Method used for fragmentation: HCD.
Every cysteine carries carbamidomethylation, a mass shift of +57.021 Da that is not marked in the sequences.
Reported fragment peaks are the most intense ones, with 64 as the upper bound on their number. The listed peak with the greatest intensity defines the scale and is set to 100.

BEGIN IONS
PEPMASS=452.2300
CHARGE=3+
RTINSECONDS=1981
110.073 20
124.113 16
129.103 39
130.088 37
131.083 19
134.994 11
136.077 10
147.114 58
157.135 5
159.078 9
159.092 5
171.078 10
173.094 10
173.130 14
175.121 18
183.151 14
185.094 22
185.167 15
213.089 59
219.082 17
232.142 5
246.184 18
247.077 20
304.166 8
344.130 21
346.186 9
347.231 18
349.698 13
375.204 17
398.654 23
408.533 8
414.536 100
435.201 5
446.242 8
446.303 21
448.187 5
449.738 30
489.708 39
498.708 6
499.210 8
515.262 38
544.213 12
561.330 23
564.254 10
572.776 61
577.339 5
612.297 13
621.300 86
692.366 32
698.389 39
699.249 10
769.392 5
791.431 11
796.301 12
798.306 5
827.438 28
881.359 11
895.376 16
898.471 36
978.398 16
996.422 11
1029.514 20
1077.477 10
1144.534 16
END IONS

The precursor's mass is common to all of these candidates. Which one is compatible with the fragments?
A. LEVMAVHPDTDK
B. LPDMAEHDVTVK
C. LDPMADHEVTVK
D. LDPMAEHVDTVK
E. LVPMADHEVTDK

The answer is LPDMAEHDVTVK, option B. Looking at matched b and y ions, we get 2 for A, 15 for B, 10 for C, 12 for D and 2 for E.

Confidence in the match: 99%
Identified fragments: y1 147.11, y2 246.18, y3 347.23, y4 446.30, y5 561.33, y6 698.39, y6²⁺ 349.70, y7 827.44, y8 898.47, y8²⁺ 449.74, y9 1029.51, y9²⁺ 515.26, y10 1144.53, y10²⁺ 572.78, y11²⁺ 621.30, y11³⁺ 414.54, y1-H2O 129.10, y1-NH3 130.09, y10-NH3²⁺ 564.25, y11-H2O²⁺ 612.30, a2 183.15, int(PD-CO) 185.09, int(PD) 213.09, int(DM-CO) 219.08, int(DM) 247.08, int(PDM) 344.13, int(PDMAE) 544.21, imm(H) 110.07